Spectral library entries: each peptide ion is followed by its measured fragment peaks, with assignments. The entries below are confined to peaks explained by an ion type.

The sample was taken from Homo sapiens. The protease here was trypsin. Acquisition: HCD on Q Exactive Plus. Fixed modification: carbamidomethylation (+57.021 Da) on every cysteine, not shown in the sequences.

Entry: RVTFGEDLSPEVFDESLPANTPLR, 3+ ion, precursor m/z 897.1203
m/z 120.08 (I 136) Imm-F; m/z 175.12 (I 81) y1+; m/z 201.12 (I 65) VT internal; m/z 227.10 (I 100) PE internal; m/z 314.14 (I 53) SPE internal
m/z 326.17 (I 80) PEV internal; m/z 384.72 (I 127) y7++; m/z 385.26 (I 56) y3+; m/z 486.30 (I 47) y4+; m/z 588.26 (I 76) PEVFD internal
m/z 600.35 (I 53) y5+; m/z 665.83 (I 98) b12++; m/z 768.44 (I 999) y7+; m/z 805.38 (I 92) b7+; m/z 881.51 (I 70) y8+
m/z 918.46 (I 86) b8+; m/z 968.55 (I 110) y9+; m/z 987.49 (I 68) b9-H2O+; m/z 1005.50 (I 336) b9+; m/z 1212.62 (I 93) y11+
m/z 1231.60 (I 192) b11+; m/z 1330.67 (I 131) b12+; m/z 1359.71 (I 76) y12+
Match confidence: 99%

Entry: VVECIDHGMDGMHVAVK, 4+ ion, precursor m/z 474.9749
m/z 110.07 (I 959) Imm-H; m/z 129.10 (I 377) y1-H2O+; m/z 130.09 (I 232) y1-NH3+; m/z 147.11 (I 452) y1+; m/z 171.15 (I 999) a2+
m/z 199.14 (I 241) b2+; m/z 246.18 (I 120) y2+; m/z 317.22 (I 201) y3+; m/z 371.21 (I 175) y7++; m/z 523.90 (I 122) y14+++
m/z 553.35 (I 130) y5+; m/z 566.92 (I 120) y15+++; m/z 591.28 (I 209) y11++; m/z 648.79 (I 215) y12++; m/z 705.34 (I 209) y13++
m/z 785.35 (I 243) y14++; m/z 849.88 (I 181) y15++; m/z 1044.50 (I 113) y10+
Match confidence: 99%

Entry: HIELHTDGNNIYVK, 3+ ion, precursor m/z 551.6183
m/z 110.07 (I 921) Imm-H; m/z 129.10 (I 261) y1-H2O+; m/z 130.09 (I 356) y1-NH3+; m/z 136.08 (I 475) Imm-Y; m/z 147.11 (I 490) y1+
m/z 223.15 (I 309) a2+; m/z 246.18 (I 187) y2+; m/z 251.15 (I 230) b2+; m/z 315.67 (I 79) b5++; m/z 366.20 (I 107) b6++
m/z 380.19 (I 97) b3+; m/z 409.24 (I 122) y3+; m/z 493.27 (I 304) b4+; m/z 509.24 (I 109) b9++; m/z 545.61 (I 328) precursor-H2O+++
m/z 557.26 (I 194) b10-H2O++; m/z 557.76 (I 207) b10-NH3++; m/z 566.26 (I 999) b10++; m/z 613.79 (I 95) b11-H2O++; m/z 622.81 (I 305) b11++
m/z 628.32 (I 67) y11-H2O++; m/z 807.43 (I 90) y7+; m/z 922.46 (I 236) y8+; m/z 1023.52 (I 139) y9+
Match confidence: 99%